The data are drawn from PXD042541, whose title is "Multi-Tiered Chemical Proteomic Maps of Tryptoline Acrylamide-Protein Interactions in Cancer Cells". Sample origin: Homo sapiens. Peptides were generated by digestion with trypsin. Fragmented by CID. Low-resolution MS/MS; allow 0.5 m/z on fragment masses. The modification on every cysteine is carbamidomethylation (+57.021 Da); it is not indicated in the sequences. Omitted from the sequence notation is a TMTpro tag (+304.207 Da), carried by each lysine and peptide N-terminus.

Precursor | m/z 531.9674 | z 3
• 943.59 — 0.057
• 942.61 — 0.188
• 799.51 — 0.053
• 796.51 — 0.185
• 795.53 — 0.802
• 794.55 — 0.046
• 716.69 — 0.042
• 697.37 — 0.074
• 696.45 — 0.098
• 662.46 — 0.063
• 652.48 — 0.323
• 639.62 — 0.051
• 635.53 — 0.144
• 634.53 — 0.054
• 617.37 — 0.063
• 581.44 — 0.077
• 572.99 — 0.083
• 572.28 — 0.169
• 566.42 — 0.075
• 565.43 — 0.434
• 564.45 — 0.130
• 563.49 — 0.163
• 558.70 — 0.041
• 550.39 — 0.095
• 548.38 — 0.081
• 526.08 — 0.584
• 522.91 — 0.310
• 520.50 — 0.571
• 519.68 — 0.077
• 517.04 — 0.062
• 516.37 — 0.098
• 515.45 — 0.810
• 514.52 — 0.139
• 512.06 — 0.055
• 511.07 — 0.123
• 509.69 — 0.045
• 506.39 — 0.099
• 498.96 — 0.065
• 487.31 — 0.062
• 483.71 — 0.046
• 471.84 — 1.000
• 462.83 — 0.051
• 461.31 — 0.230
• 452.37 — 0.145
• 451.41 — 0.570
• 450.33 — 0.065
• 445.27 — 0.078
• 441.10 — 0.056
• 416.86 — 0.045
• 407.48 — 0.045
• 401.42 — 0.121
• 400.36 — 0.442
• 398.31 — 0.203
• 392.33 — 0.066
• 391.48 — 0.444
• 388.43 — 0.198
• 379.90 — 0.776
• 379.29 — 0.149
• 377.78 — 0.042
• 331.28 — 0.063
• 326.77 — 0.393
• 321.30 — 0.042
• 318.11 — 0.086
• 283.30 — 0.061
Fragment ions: 451.41 y1 +K | 565.43 y2 +N | 283.30 y2++ | 652.48 y3 +S | 326.77 y3++ | 799.51 y4 +F | 400.36 y4++ | 514.52 y6++ +EV | 696.45 b3 +FDE | 795.53 b4 +V | 398.31 b4++ | 942.61 b5 +F | 471.84 b5++ | 515.45 b6++ +S | 548.38 y2-NH3 | 634.53 y3-H2O | 635.53 y3-NH3 | 462.83 b5-H2O++ | 563.49 b7-H2O++ or y7-NH3++ | 572.28 b7++ or y7++ | 526.08 precursor-H2O+++ | 566.42 y2 isotope | 796.51 b4 isotope | 943.59 b5 isotope
Ranking:
  FDEVFSNK, 0.99
Modified residues: only the fixed ones | Elemental formula: C61[13C]14H114N12[15N]4O21 | Calculated mass: 1592.8696 Da | Mass error: +6.8 ppm | Bonds covered: 6 of 7 | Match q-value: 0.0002 | Measured neutral mass: 1592.880 Da